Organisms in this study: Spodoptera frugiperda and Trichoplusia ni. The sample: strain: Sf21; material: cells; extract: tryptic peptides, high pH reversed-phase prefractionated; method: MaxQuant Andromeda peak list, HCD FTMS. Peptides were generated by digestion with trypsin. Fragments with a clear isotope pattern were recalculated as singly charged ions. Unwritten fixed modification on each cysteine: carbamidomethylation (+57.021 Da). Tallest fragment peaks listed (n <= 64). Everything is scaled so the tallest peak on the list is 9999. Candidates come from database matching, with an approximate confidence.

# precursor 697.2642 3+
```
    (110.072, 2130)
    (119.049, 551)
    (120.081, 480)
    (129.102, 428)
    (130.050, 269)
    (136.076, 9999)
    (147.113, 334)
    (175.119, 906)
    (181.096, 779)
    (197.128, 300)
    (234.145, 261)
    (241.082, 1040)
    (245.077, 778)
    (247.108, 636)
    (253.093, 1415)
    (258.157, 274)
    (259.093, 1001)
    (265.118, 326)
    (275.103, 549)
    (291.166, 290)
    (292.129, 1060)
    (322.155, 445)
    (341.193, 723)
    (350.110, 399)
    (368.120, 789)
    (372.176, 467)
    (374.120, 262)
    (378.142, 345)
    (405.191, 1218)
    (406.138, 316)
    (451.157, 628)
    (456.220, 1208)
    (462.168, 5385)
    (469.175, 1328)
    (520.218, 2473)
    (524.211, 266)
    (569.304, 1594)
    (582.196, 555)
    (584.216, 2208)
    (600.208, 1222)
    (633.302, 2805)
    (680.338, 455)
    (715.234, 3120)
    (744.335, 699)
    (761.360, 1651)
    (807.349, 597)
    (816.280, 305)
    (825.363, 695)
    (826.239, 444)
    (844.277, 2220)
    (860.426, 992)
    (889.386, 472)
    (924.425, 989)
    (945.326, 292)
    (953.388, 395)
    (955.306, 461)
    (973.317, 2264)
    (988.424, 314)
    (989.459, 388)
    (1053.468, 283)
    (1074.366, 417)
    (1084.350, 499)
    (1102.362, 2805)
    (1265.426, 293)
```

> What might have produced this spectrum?
HDDTMDEEEYQLDM[+15.9949]M[+15.9949]R (high)

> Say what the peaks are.
m/z 110.072: Imm-H
m/z 136.076: Imm-Y
m/z 175.119: y1
m/z 241.082: internal EE-18
m/z 245.077: internal DE
m/z 253.093: b2
m/z 258.157: y2-64
m/z 259.093: internal EE
m/z 292.129: internal YQ
m/z 322.155: y2
m/z 350.110: b3-18
m/z 368.120: b3
m/z 374.120: internal DEE
m/z 405.191: y3-64
m/z 451.157: b4-18
m/z 520.218: y4-64
m/z 582.196: b5-18
m/z 584.216: y4
m/z 600.208: b5
m/z 633.302: y5-64
m/z 715.234: b6
m/z 761.360: y6-64
m/z 807.349: y6-18
m/z 816.280: a7
m/z 825.363: y6
m/z 844.277: b7
m/z 924.425: y7-64
m/z 945.326: a8
m/z 955.306: b8-18
m/z 973.317: b8
m/z 988.424: y7
m/z 1053.468: y8-64
m/z 1074.366: a9
m/z 1084.350: b9-18
m/z 1102.362: b9
m/z 1265.426: b10

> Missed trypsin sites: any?
None present.